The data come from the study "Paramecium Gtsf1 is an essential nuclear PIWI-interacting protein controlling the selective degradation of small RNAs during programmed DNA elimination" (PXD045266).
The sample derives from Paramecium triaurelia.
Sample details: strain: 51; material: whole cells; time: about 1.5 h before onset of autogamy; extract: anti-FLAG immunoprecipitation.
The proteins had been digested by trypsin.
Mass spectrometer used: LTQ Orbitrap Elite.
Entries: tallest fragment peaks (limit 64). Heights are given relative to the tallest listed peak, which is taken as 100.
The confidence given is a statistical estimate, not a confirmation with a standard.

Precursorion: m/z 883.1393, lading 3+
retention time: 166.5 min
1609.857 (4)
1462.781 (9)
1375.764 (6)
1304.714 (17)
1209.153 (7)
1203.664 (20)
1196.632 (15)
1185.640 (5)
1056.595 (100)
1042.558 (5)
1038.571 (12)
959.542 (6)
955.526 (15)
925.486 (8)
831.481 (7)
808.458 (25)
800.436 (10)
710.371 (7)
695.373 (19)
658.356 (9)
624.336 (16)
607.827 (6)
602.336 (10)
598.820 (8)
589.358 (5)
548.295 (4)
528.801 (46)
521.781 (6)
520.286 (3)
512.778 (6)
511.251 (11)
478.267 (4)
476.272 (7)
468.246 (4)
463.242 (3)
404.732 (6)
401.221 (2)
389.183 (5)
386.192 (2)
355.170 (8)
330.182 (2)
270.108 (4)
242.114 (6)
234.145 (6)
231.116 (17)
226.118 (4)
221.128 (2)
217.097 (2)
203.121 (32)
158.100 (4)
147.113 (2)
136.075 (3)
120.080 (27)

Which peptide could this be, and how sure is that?
* MVPGDIQIALFSATFPQEIIELSK	near certain, 99%

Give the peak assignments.
y9+ 1056.60
y9++ 528.80
a2+ 203.12
imm(F) 120.08
y10+ 1203.66
y11+ 1304.71
b2+ 231.12
int(PGDIQI) 624.34
b10+ 1038.57
int(PGDIQ) 511.25
y10++ 602.34
y13+ 1462.78
b9+ 925.49
y22++ 1209.15
y7+ 831.48
y4+ 476.27
int(PQEIIE) 710.37
y8+ 959.54
y2+ 234.15
b11+ 1185.64
y5+ 589.36
int(PGD) 270.11
int(PQEI) 468.25
y14+ 1609.86
int(PQ) 226.12
y9-NH3++ 520.29
y1+ 147.11

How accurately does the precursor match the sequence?
Theory gives m/z 883.1399; the error is then -0.7 ppm.

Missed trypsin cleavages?
No.